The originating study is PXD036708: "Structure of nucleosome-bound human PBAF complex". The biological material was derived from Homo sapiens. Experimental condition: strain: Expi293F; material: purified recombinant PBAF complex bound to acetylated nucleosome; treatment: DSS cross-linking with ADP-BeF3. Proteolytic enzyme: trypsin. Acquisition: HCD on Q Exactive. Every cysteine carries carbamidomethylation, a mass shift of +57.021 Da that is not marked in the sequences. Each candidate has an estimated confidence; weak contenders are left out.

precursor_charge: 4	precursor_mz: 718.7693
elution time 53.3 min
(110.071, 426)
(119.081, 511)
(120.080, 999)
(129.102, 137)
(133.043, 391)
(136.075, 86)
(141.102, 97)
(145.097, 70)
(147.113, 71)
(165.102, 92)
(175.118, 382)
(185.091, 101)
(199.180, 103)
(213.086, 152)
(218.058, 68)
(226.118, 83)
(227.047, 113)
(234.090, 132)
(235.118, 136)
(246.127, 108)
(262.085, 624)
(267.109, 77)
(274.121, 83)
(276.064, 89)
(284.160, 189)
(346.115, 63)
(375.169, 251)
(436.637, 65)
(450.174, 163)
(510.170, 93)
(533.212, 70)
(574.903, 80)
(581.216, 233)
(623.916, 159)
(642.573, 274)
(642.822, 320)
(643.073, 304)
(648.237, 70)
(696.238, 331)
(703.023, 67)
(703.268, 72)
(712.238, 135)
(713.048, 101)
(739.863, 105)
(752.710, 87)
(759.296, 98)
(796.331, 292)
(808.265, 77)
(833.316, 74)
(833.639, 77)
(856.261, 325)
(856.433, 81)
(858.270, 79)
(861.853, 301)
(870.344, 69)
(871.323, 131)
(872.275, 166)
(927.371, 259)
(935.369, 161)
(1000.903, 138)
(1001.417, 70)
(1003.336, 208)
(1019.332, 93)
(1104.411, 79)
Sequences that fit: {"TCIICGQPHHEEEMM[+15.9949]FCDMCDR": "weak, 60%", "TCIICGQPHHEEEMMFCDM[+15.9949]CDR": "very weak, 35%"}
Too few site-determining ions to place the modification firmly.
From protein: PHD finger protein 10 (PHF10, Q8WUB8)
Position in protein: 435-456
Neutral mass: 2871.048 Da
Annotated peaks for the first candidate:
(110.071, 426) <H immonium>
(119.081, 511) <n/a>
(120.080, 999) <F immonium>
(129.102, 137) <n/a>
(133.043, 391) <C(cam) immonium>
(136.075, 86) <n/a>
(141.102, 97) <n/a>
(145.097, 70) <n/a>
(147.113, 71) <n/a>
(165.102, 92) <n/a>
(175.118, 382) <y1>
(185.091, 101) <n/a>
(199.180, 103) <n/a>
(213.086, 152) <n/a>
(218.058, 68) <int CG>
(226.118, 83) <int QP>
(227.047, 113) <n/a>
(234.090, 132) <a2>
(235.118, 136) <int PH>
(246.127, 108) <int CI-CO>
(262.085, 624) <b2>
(267.109, 77) <int HE>
(274.121, 83) <int CI>
(276.064, 89) <int CD>
(284.160, 189) <n/a>
(346.115, 63) <int CGQ>
(375.169, 251) <b3>
(436.637, 65) <n/a>
(450.174, 163) <y3>
(510.170, 93) <n/a>
(533.212, 70) <int HHEE>
(574.903, 80) <b14³⁺>
(581.216, 233) <y4>
(623.916, 159) <b15³⁺>
(642.573, 274) <n/a>
(642.822, 320) <n/a>
(643.073, 304) <n/a>
(648.237, 70) <n/a>
(696.238, 331) <y5>
(703.023, 67) <n/a>
(703.268, 72) <n/a>
(712.238, 135) <n/a>
(713.048, 101) <n/a>
(739.863, 105) <n/a>
(752.710, 87) <n/a>
(759.296, 98) <n/a>
(796.331, 292) <b13²⁺>
(808.265, 77) <n/a>
(833.316, 74) <n/a>
(833.639, 77) <n/a>
(856.261, 325) <n/a>
(856.433, 81) <n/a>
(858.270, 79) <n/a>
(861.853, 301) <b14²⁺>
(870.344, 69) <n/a>
(871.323, 131) <n/a>
(872.275, 166) <n/a>
(927.371, 259) <n/a>
(935.369, 161) <b15²⁺>
(1000.903, 138) <n/a>
(1001.417, 70) <n/a>
(1003.336, 208) <y7>
(1019.332, 93) <n/a>
(1104.411, 79) <n/a>